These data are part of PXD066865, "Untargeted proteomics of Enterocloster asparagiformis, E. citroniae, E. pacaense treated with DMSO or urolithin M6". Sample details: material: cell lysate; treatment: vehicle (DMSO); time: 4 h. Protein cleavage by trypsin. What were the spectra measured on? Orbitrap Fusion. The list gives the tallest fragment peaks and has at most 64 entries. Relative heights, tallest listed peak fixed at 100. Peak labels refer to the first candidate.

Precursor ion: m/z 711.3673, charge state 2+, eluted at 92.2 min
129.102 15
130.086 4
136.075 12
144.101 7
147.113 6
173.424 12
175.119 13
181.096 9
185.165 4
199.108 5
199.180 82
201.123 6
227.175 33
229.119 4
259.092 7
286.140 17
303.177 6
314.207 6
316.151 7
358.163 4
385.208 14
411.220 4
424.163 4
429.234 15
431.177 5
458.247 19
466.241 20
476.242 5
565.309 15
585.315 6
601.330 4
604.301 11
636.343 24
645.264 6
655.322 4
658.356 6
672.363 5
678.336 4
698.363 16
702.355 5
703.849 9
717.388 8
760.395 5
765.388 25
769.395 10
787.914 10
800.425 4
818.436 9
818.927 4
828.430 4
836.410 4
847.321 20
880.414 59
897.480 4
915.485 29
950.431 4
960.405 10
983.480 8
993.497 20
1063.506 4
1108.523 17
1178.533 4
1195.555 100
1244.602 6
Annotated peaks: y1 +R at 175.119, y2 +Q at 303.177, y3 +Y at 466.241, y4 +V at 565.309, y5 +A at 636.343, y6 +E at 765.388, y7 +D at 880.414, y8 +I at 993.497, y9 +D at 1108.523, y10 +S at 1195.555, b2 +LI at 227.175, b3 +S at 314.207, b4 +D at 429.234, y10-NH3 at 1178.533, b4-H2O at 411.220, a2 at 199.180, p-H2O++ at 702.355, int. IS at 201.123, int. DI at 229.119, int. ISD at 316.151, int. IDE at 358.163, int. SDID at 431.177, imm. Y at 136.075
Candidates: {"LISDIDEAVYQR": "almost certain"}
Modified residues: none; Formula: C62H100N16O22; Monoisotopic mass: 1420.7198 Da; Bonds covered: 10 of 11; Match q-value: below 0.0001; Measured neutral mass: 1420.720 Da; Order not fixed by the main ion series: none